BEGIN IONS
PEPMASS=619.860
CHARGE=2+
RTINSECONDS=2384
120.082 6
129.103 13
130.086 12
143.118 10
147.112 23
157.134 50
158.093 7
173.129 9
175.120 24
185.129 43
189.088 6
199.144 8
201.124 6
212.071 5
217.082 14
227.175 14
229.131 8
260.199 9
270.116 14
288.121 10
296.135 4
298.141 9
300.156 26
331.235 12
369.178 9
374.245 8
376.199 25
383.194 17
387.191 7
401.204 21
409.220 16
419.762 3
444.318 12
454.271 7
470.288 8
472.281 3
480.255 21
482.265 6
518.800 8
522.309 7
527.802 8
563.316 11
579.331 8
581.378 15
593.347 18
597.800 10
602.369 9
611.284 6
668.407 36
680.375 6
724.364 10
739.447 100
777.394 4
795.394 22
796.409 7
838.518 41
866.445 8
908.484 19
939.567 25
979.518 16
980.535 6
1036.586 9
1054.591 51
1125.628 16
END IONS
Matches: {"LADTVASHLAIK": "99%"}
Chemical formula: C55H95N15O17
Theoretical neutral mass: 1237.7030 Da
Matched intensity: 72%
Bond coverage: 11 of 11
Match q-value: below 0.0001
Organism: Brucella abortus
Precursor neutral mass: 1237.705 Da
Residues whose order the peaks leave open: none
Peak annotations: y1-H2O at 129.103, y1-NH3 at 130.086, y1 at 147.112, a2 at 157.134, int(TV-CO) at 173.129, b2 at 185.129, int(DT-CO) at 189.088, int(TV) at 201.124, int(DT) at 217.082, y2 at 260.199, int(ADT) at 288.121, int(ASH) at 296.135, b3 at 300.156, y3 at 331.235, b4-H2O at 383.194, int(ADTV) at 387.191, b4 at 401.204, int(ASHL) at 409.220, y8++ at 419.762, y4 at 444.318, y9++ at 470.288, b5-H2O at 482.265, y10-H2O++ at 518.800, y10++ at 527.802, y11++ at 563.316, y5 at 581.378, y6 at 668.407, y7 at 739.447, b8-H2O at 777.394, b8 at 795.394, y8 at 838.518, b9 at 908.484, y9 at 939.567, b10 at 979.518, y10-H2O at 1036.586, y10 at 1054.591, y11 at 1125.628

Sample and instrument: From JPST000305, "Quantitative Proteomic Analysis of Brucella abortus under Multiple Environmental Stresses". The sample was obtained from Brucella abortus. The sample: strain: 104-M; material: cells. Protease: trypsin. The peptides were measured on Q Exactive.